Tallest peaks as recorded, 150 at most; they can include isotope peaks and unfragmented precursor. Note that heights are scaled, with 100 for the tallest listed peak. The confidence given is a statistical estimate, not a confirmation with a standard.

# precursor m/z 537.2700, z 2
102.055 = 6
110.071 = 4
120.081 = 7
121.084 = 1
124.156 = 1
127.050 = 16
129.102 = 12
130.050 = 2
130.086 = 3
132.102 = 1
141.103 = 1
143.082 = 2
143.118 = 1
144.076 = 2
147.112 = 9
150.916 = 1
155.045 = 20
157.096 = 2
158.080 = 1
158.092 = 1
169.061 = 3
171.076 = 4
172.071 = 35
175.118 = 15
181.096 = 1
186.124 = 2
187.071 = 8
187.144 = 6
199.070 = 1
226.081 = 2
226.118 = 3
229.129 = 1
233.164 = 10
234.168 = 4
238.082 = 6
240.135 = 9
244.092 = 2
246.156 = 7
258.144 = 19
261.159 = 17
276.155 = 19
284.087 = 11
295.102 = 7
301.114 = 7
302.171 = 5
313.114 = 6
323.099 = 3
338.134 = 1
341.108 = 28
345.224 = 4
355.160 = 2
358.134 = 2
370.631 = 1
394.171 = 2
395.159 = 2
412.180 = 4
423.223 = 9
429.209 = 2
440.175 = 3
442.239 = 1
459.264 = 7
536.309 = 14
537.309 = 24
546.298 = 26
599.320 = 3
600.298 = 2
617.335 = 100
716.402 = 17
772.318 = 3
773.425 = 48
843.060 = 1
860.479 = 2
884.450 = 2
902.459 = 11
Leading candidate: GNEGVASNVAR
Estimated probability: 99%
Alternatives: n/a
Modified residues: none
Formula: C42H72N16O17
Mass error: -0.6 ppm
Share of listed intensity explained: 66%
Bonds covered: 9 of 10
Precursor neutral mass: 1072.525 Da
Residues the ladder does not order: G1-N2
Peak annotations: 102.055 [E immonium], 129.102 [int. GV-CO], 144.076 [a2], 155.045 [b2-NH3], 157.096 [int. GV], 158.092 [y1-NH3], 169.061 [int. EG-H2O], 172.071 [b2], 175.118 [y1], 187.071 [int. EG], 226.081 [int. NE-H2O], 229.129 [y2-NH3], 240.135 [int. VAS-H2O], 244.092 [int. NE], 246.156 [y2], 258.144 [int. VAS], 284.087 [b3-NH3], 301.114 [b3], 341.108 [b4-NH3], 345.224 [y3], 358.134 [b4], 440.175 [b5-NH3], 442.239 [y4-NH3], 459.264 [y4], 546.298 [y5], 599.320 [y6-H2O], 617.335 [y6], 716.402 [y7], 773.425 [y8], 884.450 [y9-H2O], 902.459 [y9]

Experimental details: Enzyme: trypsin. MS/MS acquired on Q Exactive. Where isotope peaks gave a fragment's charge, it was converted to its singly charged m/z.